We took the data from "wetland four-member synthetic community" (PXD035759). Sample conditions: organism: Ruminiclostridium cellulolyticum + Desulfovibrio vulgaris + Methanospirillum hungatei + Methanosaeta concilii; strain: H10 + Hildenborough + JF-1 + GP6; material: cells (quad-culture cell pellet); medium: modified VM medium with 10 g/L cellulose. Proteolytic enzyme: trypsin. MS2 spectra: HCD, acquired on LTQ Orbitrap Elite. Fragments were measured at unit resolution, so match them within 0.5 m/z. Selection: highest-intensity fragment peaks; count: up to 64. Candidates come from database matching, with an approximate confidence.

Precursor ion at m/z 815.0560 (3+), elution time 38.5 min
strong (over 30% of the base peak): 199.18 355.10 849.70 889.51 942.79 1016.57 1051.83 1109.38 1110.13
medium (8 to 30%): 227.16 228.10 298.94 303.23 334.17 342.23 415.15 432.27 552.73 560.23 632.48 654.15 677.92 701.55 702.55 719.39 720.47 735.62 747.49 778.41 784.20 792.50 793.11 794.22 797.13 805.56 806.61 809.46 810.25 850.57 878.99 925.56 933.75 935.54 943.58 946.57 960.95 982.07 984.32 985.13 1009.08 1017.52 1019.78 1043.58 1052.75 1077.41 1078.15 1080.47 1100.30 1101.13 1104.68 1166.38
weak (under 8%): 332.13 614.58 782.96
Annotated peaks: 303.23 [y2], 432.27 [y3], 632.48 [y5], 719.39 [y6], 889.51 [y8], 1104.68 [y10], 552.73 [y10^2], 654.15 [y12^2], 735.62 [y13^2], 792.50 [y14^2], 849.70 [y15^2], 942.79 [y16^2], 677.92 [y17^3], 1051.83 [y18^2], 1109.38 [y19^2], 227.16 [b2], 342.23 [b3], 560.23 [b5], 415.15 [y3-17], 614.58 [y5-18], 199.18 [a2], 701.55 [y18^3 or y6-18], 809.46 [p-18^3]
Peptide: LLDAM[Oxidation]WNNYSDSKGISTVEQR
Certainty: confident
Modified residues: oxidation on M5 | Monoisotopic mass: 2442.1485 Da | Precursor error: -1.0 ppm | Intensity explained: 47% | Cleavages seen: 14 of 20 | Taxon: Ruminiclostridium cellulolyticum | Observed mass: 2442.146 Da